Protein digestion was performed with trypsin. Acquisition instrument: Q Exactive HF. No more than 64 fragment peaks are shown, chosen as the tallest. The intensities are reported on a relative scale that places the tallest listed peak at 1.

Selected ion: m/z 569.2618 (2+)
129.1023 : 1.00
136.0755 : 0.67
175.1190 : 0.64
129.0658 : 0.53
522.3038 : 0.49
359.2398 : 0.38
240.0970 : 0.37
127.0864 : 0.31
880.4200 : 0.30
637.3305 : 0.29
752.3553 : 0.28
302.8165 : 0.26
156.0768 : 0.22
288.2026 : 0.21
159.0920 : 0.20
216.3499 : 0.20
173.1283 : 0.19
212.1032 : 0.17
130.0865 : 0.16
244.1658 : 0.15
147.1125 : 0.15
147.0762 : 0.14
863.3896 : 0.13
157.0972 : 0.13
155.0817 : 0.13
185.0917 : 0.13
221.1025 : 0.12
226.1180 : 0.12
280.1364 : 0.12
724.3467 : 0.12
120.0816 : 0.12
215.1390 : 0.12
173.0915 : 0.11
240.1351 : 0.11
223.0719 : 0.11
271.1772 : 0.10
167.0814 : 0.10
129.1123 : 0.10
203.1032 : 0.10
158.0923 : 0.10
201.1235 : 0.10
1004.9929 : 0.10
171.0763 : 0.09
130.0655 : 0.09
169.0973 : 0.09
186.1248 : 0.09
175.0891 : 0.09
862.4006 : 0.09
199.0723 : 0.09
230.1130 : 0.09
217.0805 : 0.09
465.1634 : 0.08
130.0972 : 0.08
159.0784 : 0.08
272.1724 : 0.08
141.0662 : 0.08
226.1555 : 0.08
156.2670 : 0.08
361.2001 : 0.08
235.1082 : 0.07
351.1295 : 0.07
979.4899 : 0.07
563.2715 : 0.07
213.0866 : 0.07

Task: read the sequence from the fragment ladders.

Precursor m/z = 569.2618, charge = 2+, neutral mass = 1136.509 Da.

y ladder from the C-terminus, baseline water + proton = 19.018:
y1 175.1190: +156.1012 = R
y2 288.2026: +113.0836 = L/I
y3 359.2398: +71.0372 = A
y4 522.3038: +163.0640 = Y
y5 637.3305: +115.0267 = D
y6 752.3553: +115.0248 = D
y7 880.4200: +128.0647 = Q
MH+ minus the last y ion: 257.10 = possibly E + Q

What the steps support is [gap 257.10]QDDYALR; they leave the rest open. Read L as L or I.

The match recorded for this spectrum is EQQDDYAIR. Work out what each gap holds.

- EQ: calculated 257.101, observed 257.10
The whole peptide comes to 1136.510 Da, against 1136.509 measured.

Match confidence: firm, 99%
What each peak is: 129.1123 imm. R; 136.0755 imm. Y; 158.0923 y1-NH3; 175.1190 y1; 230.1130 a2; 240.0970 b2-H2O; 271.1772 y2-NH3; 288.2026 y2; 359.2398 y3; 465.1634 int. DDYA; 522.3038 y4; 637.3305 y5; 752.3553 y6; 862.4006 y7-H2O; 863.3896 y7-NH3; 880.4200 y7